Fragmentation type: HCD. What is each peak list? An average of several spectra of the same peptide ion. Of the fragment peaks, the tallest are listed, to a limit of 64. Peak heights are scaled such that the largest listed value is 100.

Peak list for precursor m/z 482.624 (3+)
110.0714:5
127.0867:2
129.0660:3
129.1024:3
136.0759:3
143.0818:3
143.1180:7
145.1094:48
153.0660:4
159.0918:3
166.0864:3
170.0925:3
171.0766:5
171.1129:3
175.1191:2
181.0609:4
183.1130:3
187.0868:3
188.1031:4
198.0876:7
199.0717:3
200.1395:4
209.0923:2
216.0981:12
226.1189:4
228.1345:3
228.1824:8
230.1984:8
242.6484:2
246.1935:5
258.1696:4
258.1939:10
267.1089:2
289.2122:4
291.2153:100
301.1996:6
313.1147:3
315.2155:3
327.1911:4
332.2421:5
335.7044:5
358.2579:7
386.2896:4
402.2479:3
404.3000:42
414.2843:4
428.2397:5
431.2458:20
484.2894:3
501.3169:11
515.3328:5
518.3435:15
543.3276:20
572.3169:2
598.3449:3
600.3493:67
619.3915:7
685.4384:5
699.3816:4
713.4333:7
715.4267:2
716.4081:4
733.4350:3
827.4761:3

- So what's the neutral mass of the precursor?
  From (m/z − 1.00728) × 3 we get 1444.850 Da.

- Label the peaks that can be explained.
  291.2153	y1+
404.3000	y2+
518.3435	y3+
619.3915	y4+
733.4350	y5+
258.1939	b1+
315.2155	b2+
543.3276	b4+
600.3493	b5+
713.4333	b6+
827.4761	b7+
386.2896	y2-H2O+
501.3169	y3-NH3+
715.4267	y5-H2O+
716.4081	y5-NH3+
230.1984	a1+
402.2479	a3+
515.3328	a4+
685.4384	a6+
143.1180	internal-IG-CO
171.1129	internal-IG
188.1031	internal-NT-CO
198.0876	internal-NT-H2O
200.1395	internal-LN-CO
216.0981	internal-NT
228.1345	internal-LN
145.1094	intact tag

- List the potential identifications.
  #1 [+144.1021]-IGDIGLNTNLK[+144.1021] - firm

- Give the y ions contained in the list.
  y1, y2, y3, y4 and y5.

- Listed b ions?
  b1, b2, b4, b5, b6 and b7.